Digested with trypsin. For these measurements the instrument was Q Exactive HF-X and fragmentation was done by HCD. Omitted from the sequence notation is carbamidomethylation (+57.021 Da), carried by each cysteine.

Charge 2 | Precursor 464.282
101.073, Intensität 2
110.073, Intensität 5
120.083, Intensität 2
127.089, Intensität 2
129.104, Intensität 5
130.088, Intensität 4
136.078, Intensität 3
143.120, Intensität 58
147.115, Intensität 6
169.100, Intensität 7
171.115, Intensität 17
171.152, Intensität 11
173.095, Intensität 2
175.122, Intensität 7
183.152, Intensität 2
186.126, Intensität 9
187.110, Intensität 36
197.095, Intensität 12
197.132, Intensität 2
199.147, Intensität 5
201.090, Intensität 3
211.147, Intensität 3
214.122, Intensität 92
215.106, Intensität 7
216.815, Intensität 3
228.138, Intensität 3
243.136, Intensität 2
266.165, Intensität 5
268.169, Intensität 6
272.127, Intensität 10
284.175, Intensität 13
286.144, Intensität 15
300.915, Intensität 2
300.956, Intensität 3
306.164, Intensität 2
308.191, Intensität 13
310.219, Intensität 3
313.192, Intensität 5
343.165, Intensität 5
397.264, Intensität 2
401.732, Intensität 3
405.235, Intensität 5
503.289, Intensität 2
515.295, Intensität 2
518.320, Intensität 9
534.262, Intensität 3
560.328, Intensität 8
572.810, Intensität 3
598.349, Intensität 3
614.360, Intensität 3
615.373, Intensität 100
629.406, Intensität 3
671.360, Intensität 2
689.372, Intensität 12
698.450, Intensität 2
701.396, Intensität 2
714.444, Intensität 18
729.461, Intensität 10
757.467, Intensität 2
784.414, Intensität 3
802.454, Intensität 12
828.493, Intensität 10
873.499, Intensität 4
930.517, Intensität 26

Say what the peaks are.
175.122 [y1 +R] | 306.164 [y2 +M] | 405.235 [y3 +V] | 518.320 [y4 +L] | 615.373 [y5 +P] | 308.191 [y5^2] | 714.444 [y6 +V] | 828.493 [y7 +N] | 214.122 [b2 +VN] | 313.192 [b3 +V] | 598.349 [y5-NH3] | 197.095 [b2-NH3] | 186.126 [a2] | 183.152 [internal PL-CO] | 197.132 [internal VP] | 211.147 [internal PL] | 310.219 [internal VPL]

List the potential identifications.
1. VNVPLVMR - very strong